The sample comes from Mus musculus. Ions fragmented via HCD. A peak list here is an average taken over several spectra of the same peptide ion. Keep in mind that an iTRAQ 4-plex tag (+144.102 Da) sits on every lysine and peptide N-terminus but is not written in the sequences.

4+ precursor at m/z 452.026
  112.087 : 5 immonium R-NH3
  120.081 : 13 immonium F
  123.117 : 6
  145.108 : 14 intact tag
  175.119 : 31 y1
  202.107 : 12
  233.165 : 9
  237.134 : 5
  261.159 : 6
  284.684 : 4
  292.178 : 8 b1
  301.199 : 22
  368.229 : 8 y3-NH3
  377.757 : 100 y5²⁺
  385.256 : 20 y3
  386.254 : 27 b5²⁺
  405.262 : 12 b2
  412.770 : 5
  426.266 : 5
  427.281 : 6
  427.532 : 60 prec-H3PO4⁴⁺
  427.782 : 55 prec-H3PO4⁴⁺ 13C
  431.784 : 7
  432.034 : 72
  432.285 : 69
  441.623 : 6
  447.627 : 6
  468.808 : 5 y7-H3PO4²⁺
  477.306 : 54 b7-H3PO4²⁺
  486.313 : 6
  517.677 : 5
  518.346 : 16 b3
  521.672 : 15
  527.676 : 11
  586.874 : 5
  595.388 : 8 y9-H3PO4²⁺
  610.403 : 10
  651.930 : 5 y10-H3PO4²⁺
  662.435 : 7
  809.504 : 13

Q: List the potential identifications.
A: FLLPRLS[+79.9663]PKPLR (99%)

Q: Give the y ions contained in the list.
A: y1, y3 and y5.